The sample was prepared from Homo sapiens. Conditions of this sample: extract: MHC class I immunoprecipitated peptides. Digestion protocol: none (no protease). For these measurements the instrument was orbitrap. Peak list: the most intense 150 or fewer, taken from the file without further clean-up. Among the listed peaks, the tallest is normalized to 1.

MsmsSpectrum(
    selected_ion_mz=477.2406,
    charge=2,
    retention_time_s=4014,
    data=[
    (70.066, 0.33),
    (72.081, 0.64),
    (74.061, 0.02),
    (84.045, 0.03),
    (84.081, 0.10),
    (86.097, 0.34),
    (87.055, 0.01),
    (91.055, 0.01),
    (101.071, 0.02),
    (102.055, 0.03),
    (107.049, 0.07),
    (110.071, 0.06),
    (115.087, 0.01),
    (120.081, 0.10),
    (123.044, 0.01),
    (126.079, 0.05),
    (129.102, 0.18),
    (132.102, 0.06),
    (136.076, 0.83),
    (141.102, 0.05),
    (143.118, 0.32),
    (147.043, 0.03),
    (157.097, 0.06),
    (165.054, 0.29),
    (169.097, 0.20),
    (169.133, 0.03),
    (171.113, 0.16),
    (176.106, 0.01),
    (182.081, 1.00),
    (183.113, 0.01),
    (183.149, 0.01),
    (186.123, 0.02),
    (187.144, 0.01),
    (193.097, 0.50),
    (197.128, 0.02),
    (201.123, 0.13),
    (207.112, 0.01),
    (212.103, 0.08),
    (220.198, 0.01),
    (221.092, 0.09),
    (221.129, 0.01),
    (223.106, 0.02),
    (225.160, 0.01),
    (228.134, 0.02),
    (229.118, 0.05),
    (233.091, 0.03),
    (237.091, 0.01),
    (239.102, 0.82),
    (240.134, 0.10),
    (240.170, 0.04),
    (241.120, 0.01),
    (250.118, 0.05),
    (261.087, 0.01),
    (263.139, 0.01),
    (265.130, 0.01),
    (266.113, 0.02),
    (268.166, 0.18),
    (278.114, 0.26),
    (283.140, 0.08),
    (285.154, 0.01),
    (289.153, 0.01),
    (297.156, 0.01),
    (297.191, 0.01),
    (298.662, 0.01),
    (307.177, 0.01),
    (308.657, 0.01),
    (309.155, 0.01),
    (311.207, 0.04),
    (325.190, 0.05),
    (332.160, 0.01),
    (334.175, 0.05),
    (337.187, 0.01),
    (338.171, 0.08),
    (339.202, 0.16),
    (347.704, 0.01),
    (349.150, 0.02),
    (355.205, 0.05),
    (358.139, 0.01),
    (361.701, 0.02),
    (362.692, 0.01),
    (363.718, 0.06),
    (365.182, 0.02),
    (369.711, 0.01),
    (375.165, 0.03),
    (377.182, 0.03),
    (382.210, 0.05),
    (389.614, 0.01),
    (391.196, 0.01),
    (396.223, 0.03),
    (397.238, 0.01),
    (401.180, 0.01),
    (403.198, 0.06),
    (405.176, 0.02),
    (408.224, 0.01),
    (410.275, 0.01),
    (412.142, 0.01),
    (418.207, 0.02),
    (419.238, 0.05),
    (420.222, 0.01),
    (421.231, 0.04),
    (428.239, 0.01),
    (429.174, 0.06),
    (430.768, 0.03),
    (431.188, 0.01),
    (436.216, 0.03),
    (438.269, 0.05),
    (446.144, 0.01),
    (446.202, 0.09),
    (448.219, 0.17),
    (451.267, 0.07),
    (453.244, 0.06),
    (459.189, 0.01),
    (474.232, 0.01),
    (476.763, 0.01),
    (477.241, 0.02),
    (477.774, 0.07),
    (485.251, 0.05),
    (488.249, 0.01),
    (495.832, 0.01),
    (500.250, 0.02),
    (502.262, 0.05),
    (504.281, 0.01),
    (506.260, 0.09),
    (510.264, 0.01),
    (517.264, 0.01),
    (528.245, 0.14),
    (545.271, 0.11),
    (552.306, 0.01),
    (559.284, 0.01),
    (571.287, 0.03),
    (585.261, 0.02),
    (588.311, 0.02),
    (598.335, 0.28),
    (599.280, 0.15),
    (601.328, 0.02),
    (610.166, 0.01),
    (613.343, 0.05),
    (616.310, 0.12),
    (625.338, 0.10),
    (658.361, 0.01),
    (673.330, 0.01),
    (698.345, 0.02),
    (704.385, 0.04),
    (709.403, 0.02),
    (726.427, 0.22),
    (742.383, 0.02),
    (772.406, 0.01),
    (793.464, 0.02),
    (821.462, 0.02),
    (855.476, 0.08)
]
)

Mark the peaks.
70.066 imm. P, 72.081 imm. V, 87.055 imm. N, 129.102 int(VG-CO), 136.076 imm. Y, 141.102 int(PA-CO), 143.118 a_2+, 157.097 int(VG), 169.097 int(PA), 171.113 b_2+, 182.081 y_1+, 212.103 int(NP), 221.092 y_2-H2O+, 228.134 int(AVG), 239.102 y_2+, 250.118 int(YN-CO), 263.139 int(VY), 268.166 int(PAV), 278.114 int(YN), 283.140 int(NPA), 325.190 int(PAVG), 334.175 b_3+, 338.171 y_3+, 375.165 int(YNP), 377.182 int(VYN), 382.210 int(NPAV), 391.196 y_4-H2O+, 420.222 a_4+, 431.188 b_4-NH3+, 446.202 int(YNPA), 448.219 b_4+, 474.232 int(VYNP), 477.241 precursor++, 506.260 y_5+, 528.245 b_5-NH3+, 545.271 b_5+, 588.311 a_6+, 599.280 b_6-NH3+, 616.310 b_6+, 698.345 b_7-NH3+, 772.406 b_8+

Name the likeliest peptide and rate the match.
AVYNPAVGY
Match probability: 99%